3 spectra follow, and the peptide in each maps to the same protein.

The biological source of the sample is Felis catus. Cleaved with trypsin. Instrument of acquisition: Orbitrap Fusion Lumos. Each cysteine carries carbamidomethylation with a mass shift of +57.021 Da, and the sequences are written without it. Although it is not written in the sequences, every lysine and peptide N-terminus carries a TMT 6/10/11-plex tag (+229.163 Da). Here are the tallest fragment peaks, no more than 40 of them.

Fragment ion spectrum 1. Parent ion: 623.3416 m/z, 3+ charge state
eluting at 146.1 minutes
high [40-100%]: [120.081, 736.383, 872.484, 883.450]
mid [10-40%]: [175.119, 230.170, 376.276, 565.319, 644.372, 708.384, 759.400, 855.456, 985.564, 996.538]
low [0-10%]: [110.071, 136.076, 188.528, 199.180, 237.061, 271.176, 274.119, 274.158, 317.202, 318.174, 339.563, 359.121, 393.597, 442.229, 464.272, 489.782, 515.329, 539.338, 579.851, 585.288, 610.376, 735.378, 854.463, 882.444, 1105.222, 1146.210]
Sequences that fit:
  SFTGNFIIDENILR (prob. 99%)
Labelled peaks:
120.081 → immonium F
175.119 → y1
230.170 → cleaved tag
271.176 → y2-NH3
317.202 → b1
359.121 → int DEN
464.272 → b2
515.329 → y4
565.319 → b3
644.372 → y5
708.384 → a5
736.383 → b5
759.400 → y6
855.456 → y7-NH3
872.484 → y7
883.450 → b6
985.564 → y8
996.538 → b7

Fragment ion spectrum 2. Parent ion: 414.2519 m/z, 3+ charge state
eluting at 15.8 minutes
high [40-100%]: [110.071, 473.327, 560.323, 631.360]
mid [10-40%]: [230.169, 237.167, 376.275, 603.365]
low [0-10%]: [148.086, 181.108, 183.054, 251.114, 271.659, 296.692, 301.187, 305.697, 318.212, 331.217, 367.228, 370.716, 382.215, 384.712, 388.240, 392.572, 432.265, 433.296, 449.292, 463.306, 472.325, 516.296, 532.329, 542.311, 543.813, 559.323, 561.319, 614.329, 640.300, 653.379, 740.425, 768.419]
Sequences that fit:
  TTQAHPK (prob. 99%)
Labelled peaks:
110.071 → immonium H
230.169 → cleaved tag
237.167 → y2^2
305.697 → y3^2
331.217 → b1
376.275 → y1
384.712 → b5^2
432.265 → b2
473.327 → y2
532.329 → a3
542.311 → b3-H2O
560.323 → b3
603.365 → a4
614.329 → b4-NH3
631.360 → b4
740.425 → a5
768.419 → b5

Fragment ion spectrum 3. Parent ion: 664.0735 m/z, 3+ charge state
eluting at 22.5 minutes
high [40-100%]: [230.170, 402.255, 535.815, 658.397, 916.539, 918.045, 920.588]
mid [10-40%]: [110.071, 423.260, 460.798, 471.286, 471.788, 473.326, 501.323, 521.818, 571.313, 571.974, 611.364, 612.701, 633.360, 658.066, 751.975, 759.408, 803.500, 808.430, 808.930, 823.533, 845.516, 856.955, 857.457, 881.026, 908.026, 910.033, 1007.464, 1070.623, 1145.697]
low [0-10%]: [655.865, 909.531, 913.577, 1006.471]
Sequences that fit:
  EEKPQPPPKPR (prob. 99%)
Labelled peaks:
230.170 → cleaved tag
423.260 → b3^2
460.798 → y6^2
471.788 → b4^2
535.815 → b5^2
658.066 → precursor-H2O^3
658.397 → precursor-NH3^3
751.975 → y9^2
823.533 → y5
845.516 → b3
920.588 → y6
1070.623 → b5
1145.697 → y8

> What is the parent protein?
Hydroxysteroid dehydrogenase-like protein 2 (HSDL2, A0ABI7WWQ2).

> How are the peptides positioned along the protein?
TTQAHPK (45-51), SFTGNFIIDENILR (239-252), EEKPQPPPKPR (298-308).

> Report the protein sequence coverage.
The sequence coverage is 32 of 420 residues, equal to 8%.